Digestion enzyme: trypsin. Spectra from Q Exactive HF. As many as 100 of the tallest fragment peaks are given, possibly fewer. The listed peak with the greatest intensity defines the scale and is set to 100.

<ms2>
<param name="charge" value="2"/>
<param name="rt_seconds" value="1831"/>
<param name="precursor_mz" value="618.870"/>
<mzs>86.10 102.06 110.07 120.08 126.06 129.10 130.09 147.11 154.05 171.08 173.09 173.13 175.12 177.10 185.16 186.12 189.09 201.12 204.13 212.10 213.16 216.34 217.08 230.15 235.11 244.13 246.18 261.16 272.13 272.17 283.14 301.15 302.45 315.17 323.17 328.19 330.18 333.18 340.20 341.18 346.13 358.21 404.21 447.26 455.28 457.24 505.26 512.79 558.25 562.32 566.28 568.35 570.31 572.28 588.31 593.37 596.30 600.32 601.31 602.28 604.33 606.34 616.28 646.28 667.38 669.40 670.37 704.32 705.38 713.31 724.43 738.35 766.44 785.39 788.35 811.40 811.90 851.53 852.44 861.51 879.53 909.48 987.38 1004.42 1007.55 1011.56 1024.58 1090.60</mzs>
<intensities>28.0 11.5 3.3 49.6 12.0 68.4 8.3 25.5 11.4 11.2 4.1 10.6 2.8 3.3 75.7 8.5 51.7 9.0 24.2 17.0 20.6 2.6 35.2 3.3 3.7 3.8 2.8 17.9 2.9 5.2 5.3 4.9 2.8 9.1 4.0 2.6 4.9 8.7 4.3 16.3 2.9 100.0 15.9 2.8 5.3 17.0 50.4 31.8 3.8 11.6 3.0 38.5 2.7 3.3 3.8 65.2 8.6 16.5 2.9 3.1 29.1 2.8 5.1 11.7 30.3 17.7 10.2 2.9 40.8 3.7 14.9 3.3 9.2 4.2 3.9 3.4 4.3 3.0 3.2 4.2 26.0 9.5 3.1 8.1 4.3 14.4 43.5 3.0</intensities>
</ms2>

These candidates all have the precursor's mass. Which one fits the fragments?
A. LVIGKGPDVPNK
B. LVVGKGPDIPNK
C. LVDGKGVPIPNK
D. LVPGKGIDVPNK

The answer is C.

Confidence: very strong, 99%
What each peak is:
m/z 86.10: imm(L/I)
m/z 129.10: y1-H2O
m/z 130.09: y1-NH3
m/z 147.11: y1
m/z 185.16: a2
m/z 213.16: b2
m/z 244.13: y2-NH3
m/z 261.16: y2
m/z 301.15: DGK internal
m/z 328.19: b3
m/z 340.20: y3-H2O
m/z 341.18: y3-NH3
m/z 358.21: y3
m/z 455.28: y9(2+)
m/z 512.79: y10(2+)
m/z 562.32: y11(2+)
m/z 568.35: y5
m/z 669.40: b7
m/z 724.43: y7
m/z 766.44: b8
m/z 851.53: a9
m/z 861.51: b9-H2O
m/z 879.53: b9
m/z 1007.55: y10-NH3
m/z 1024.58: y10
Looks chimeric with: SEETKENEGFTVTAEGK, charge 3, m/z 619.29; its peaks: y2 204.13, b2 217.08, y3 333.18, y4 404.21, y5 505.26, y6 604.33, y7 705.38, b9 1004.42